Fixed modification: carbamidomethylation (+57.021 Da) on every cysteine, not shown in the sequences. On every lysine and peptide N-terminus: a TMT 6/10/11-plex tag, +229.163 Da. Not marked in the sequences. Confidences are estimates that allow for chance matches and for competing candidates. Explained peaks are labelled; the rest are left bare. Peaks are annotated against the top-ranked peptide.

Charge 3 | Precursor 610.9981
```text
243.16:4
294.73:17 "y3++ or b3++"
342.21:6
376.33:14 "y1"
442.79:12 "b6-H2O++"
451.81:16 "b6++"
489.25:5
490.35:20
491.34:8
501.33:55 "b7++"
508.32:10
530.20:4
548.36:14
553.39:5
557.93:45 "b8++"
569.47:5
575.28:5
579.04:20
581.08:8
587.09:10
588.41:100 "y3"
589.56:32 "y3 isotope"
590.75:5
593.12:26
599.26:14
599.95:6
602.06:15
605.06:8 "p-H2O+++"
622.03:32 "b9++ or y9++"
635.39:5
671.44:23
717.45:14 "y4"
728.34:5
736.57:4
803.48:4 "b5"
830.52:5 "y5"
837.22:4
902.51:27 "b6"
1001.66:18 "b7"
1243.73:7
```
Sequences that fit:
1. EDNNTVVLEPDK (confidence 0.99)
Modifications: only the fixed ones
Bonds covered: 6 of 11
Species: Homo sapiens
Neutral mass: 1829.972 Da
Stretches of unproven order: E1-T5, P10-D11

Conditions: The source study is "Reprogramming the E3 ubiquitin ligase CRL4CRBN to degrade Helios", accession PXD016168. Source species: Homo sapiens. The sample: run type: fraction series; strain: Jurkat; material: cells; health: T-cell acute lymphoblastic leukemia cell line; time: 4 hours; tmt channels: vehicle (DMSO) x3, ALV1 1 µM, ALV2 1 µM; fraction: 14. The protease here was trypsin. Mass spectrometer: Orbitrap Fusion Lumos. Fragmentation method: CID. Expect fragment mass errors of up to 0.5 m/z.